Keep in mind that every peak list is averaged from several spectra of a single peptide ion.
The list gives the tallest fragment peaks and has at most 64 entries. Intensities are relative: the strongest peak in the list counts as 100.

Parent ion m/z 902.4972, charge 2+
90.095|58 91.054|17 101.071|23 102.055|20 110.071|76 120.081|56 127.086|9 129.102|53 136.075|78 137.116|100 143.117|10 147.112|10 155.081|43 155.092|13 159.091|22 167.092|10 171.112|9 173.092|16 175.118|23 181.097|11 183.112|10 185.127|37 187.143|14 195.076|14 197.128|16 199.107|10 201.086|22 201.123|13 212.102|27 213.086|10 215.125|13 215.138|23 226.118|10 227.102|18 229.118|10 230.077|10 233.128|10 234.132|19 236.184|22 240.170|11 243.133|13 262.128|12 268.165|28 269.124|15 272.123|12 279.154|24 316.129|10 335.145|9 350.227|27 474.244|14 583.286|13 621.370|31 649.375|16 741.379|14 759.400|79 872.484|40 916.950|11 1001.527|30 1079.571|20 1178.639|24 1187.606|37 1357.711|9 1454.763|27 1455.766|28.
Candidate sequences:
  VK(+8)NPGLWELPFGTTAR(+10) | 98%
Chemical formula: C71[13C]12H128N16[15N]6O22 | Share of listed intensity explained: 32% | Bonds covered: 8 of 15 | Source protein: NADH-quinone oxidoreductase subunit F (nuoF, P31979) | Location: 256-271 | Protein's organism: Escherichia coli
Matched peaks:
185.127 y(1)
759.400 y(7)
872.484 y(8)
1001.527 y(9)
1187.606 y(10)
1357.711 y(12)
1454.763 y(13)
236.184 b(2)
350.227 b(3)
268.165 internal PGL
269.124 internal NPG
583.286 internal PGLWE
102.055 E immonium
120.081 F immonium
159.091 W immonium
1455.766 y(13) isotope

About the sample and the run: The origin of the sample is Escherichia coli. The technique used to fragment the peptides was HCD.